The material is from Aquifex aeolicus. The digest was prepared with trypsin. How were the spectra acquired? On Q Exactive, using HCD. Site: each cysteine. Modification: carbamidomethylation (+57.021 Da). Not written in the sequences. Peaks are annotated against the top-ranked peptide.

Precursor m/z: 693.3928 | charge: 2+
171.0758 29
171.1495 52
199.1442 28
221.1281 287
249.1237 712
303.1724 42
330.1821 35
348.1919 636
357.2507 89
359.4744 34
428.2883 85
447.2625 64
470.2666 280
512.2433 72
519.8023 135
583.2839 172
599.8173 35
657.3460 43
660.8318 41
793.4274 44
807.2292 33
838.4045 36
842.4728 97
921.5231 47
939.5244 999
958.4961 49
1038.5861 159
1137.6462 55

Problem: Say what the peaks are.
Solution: y3 = 357.2507, y4 = 428.2883, y6 = 657.3460, y8 = 842.4728, y9 = 939.5244, y9++ = 470.2666, y10 = 1038.5861, y10++ = 519.8023, y11 = 1137.6462, b2 = 249.1237, b3 = 348.1919, b4 = 447.2625, b9 = 958.4961, y9-H2O = 921.5231, b3-H2O = 330.1821, a2 = 221.1281, internal VV-CO = 171.1495, internal VV = 199.1442, internal PGKND = 512.2433, internal PGKNDA = 583.2839

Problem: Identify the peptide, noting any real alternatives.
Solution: TFVVPGKNDAPLK (near certain, 99%)